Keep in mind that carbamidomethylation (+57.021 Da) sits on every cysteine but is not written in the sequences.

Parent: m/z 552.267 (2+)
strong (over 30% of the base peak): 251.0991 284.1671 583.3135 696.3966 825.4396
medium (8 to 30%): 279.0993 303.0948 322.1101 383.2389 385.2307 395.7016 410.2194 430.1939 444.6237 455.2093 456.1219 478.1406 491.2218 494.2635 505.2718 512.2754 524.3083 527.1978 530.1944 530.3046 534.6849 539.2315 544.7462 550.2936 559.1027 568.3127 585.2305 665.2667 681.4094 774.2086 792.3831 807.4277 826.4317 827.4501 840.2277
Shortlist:
1. DYELAEVHK (0.99)
Molecular formula: C49H74N12O17
Theoretical neutral mass: 1102.5295 Da
Intensity explained: 50%
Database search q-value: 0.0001
Precursor neutral mass: 1102.519 Da
Peak annotations:
* 251.0991 = a2
* 279.0993 = b2
* 284.1671 = y2
* 383.2389 = y3
* 494.2635 = y4-H2O
* 512.2754 = y4
* 583.3135 = y5
* 696.3966 = y6
* 807.4277 = y7-H2O
* 825.4396 = y7

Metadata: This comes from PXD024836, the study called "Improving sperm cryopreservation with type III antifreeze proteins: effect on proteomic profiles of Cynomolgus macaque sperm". Recorded for this sample: organism: Macaca fascicularis; material: sperm. The protein sample was treated with trypsin for digestion. Note that the instrument was timsTOF Pro.